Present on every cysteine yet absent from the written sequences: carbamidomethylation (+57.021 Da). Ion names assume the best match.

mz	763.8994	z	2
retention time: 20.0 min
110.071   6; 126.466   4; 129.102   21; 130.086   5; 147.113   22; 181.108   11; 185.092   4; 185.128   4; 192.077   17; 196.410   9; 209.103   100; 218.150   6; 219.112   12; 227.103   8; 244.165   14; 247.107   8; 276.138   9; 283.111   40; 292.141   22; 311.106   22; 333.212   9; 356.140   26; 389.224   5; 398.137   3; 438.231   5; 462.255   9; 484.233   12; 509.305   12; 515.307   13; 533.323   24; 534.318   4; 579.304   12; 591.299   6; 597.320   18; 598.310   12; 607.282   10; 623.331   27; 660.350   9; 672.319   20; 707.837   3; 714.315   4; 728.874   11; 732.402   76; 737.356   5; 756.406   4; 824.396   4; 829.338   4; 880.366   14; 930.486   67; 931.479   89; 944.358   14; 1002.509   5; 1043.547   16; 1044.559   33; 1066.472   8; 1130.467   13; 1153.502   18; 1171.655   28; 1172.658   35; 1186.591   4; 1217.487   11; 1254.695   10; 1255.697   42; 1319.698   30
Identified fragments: [(147.113, "y1"), (333.212, "y3"), (462.255, "y4"), (591.299, "y5"), (930.486, "y8"), (1171.655, "y10"), (209.103, "b2"), (356.140, "b3"), (484.233, "b4"), (597.320, "b5"), (129.102, "y1-H2O"), (130.086, "y1-NH3"), (1254.695, "y11-CH4SO"), (292.141, "b3-CH4SO"), (533.323, "b5-CH4SO"), (579.304, "b5-H2O"), (181.108, "a2"), (389.224, "M[+15.9949]KL internal"), (110.071, "H immonium"), (1172.658, "y10+i")]
Top candidate: AHM[+15.9949]KLPELEESVK - 0.99
Cleavages seen: 8 of 12; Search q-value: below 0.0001; From protein: GTP cyclohydrolase II (SMACR_07018, A0A8S8ZCW7); Position in protein: 223-235; Taxon: Sordaria macrospora; Neutral mass: 1525.784 Da

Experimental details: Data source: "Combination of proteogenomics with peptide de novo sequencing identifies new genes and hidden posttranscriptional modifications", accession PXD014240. The sample was obtained from Sordaria macrospora. Sample conditions: strain: R19027 (wild type); genotype: wild type; genome: PRJNA391581; material: mycelium; time: 7 days; medium: BMM liquid medium; method: trypsin digestion, pH 8. Protein cleavage by trypsin.